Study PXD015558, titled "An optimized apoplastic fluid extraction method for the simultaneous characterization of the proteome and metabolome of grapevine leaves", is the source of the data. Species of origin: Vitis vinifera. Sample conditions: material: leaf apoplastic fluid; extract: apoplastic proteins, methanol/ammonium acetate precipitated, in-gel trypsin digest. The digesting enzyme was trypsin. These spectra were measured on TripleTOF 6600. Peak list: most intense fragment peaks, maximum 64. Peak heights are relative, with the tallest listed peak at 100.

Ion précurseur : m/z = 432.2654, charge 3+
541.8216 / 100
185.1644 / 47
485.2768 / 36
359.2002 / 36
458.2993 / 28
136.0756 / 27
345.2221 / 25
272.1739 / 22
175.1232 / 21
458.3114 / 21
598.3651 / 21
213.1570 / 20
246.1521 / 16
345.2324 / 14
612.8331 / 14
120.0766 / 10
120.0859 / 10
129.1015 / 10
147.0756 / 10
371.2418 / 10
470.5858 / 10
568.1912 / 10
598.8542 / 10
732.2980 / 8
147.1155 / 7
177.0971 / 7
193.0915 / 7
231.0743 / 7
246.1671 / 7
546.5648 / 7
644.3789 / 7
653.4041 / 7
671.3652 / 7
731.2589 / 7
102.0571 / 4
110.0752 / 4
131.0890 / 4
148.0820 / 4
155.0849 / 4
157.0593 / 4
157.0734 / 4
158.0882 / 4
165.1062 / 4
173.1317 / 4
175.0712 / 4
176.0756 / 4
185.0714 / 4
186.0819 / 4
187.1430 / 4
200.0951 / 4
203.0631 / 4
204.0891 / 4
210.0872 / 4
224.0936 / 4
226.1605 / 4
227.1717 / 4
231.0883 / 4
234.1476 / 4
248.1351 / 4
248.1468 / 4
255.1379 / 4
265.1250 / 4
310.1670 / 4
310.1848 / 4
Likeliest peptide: VLLSAGTGPKPVR [leaning, 80%]; VLLVRGMHGKGK [doubtful, 5%]
Different peptides fit this precursor.
Observed mass: 1293.774 Da
Fragment matches, assuming the first: 541.8216 y(11)^2+, 185.1644 a(2), 485.2768 y(10)^2+, 175.1232 y(1), 598.3651 y(12)^2+, 213.1570 b(2), 371.2418 y(3), 653.4041 y(6), 158.0882 y(1)-17